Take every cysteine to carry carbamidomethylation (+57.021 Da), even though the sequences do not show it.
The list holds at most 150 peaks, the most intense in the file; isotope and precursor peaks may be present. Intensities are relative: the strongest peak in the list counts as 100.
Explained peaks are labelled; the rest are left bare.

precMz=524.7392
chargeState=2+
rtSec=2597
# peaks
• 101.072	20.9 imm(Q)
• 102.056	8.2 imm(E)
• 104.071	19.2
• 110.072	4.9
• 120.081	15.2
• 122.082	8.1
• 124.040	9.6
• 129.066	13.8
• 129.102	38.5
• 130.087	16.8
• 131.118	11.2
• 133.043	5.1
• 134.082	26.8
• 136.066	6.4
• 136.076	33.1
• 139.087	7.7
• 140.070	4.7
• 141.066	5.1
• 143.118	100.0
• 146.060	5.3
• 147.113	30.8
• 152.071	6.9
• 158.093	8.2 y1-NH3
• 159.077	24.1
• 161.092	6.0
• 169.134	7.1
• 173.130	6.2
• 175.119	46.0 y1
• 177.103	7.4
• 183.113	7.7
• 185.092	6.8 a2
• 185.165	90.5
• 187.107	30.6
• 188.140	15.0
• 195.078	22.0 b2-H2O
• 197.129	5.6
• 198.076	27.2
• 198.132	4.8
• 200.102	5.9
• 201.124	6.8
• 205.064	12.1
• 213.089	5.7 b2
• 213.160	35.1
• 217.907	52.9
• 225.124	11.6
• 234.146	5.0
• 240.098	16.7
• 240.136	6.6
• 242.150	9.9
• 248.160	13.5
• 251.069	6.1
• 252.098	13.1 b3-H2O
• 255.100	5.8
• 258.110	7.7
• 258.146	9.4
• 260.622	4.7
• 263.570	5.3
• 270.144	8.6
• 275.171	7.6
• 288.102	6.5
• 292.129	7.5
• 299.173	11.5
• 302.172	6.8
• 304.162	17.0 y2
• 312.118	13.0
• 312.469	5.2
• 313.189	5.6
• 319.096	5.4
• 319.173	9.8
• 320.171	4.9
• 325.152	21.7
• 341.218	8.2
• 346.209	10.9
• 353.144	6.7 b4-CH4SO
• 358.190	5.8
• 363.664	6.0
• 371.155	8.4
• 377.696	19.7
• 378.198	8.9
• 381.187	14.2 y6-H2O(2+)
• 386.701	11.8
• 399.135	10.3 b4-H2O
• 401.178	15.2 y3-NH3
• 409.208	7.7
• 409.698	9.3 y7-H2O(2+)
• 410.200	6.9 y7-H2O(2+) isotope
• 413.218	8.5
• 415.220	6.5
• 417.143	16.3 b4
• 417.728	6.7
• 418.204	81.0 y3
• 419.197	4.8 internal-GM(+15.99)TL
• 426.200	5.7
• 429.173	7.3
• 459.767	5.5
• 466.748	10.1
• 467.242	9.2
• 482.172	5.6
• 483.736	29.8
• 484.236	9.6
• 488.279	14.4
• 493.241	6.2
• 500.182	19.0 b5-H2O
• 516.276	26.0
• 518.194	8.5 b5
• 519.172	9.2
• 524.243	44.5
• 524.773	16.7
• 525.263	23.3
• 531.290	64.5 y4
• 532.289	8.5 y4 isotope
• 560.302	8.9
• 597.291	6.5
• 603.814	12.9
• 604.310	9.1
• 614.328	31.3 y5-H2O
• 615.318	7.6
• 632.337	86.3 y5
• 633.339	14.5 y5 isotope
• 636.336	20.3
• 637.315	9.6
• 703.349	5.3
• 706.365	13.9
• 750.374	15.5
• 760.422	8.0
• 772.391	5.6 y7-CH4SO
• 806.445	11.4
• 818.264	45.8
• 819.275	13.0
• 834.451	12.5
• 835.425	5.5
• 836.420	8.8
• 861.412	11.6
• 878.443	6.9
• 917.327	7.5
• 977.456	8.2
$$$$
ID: (-17.03)-QTGM(+15.99)TLNER
Estimated confidence: very strong, 99%
Calculated monoisotopic mass: 1047.4655 Da
Error: -1.6 ppm
Intensity explained: 27%
Cleavages seen: 6 of 8
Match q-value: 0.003
From protein: UAP56-interacting factor (FYTTD1, Q96QD9)
Location: 286-294
Neutral mass: 1047.464 Da

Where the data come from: organism=Homo sapiens. Experimental condition: material: induced regulatory CD4+ T cells; treatment: UV crosslinking; extract: oligo-dT RNA interactome capture eluate, RNase treated. For digestion, trypsin was used. Instrument: Q Exactive HF (fragmentation by HCD).